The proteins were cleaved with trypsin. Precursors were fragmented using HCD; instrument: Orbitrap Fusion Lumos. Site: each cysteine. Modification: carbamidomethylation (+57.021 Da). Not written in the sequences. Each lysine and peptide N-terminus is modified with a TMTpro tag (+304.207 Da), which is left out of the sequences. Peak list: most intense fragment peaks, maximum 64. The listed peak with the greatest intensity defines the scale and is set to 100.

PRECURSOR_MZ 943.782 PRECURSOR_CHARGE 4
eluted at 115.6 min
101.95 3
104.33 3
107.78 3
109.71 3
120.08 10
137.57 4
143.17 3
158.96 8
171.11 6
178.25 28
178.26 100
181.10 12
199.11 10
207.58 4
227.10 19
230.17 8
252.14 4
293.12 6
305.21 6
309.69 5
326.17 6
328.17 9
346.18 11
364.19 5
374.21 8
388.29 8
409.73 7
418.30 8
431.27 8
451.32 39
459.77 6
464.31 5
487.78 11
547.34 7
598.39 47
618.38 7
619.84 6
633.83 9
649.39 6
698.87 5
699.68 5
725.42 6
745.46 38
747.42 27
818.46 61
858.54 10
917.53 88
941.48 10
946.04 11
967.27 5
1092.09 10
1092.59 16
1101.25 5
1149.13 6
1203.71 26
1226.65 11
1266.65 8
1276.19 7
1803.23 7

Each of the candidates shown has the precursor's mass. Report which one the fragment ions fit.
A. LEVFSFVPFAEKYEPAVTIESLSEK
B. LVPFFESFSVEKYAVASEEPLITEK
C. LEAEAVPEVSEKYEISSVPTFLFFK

LEAEAVPEVSEKYEISSVPTFLFFK, choice C. Ion matches (b and y): 3 for A, 2 for B and 13 for C.

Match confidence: 99%
Annotated peaks: 917.53 is b6, 818.46 is b5, 598.39 is y2, 451.32 is y1, 745.46 is y3, 747.42 is b4, 1203.71 is y7, 227.10 is int(PE), 1092.59 is b14++ 13C, 181.10 is int(PT-H2O), 946.04 is b12++, 346.18 is int(PTF), 1226.65 is b17-H2O++, 1092.09 is b14++, 858.54 is y4, 120.08 is immonium F, 199.11 is int(PT), 328.17 is int(PTF-H2O), 418.30 is b1, 547.34 is b2, 618.38 is b3, 1276.19 is b18-H2O++, 649.39 is int(SEK), 171.11 is int(AV), 725.42 is int(EKY), 305.21 is whole tag, 293.12 is int(YE), 326.17 is int(VPE)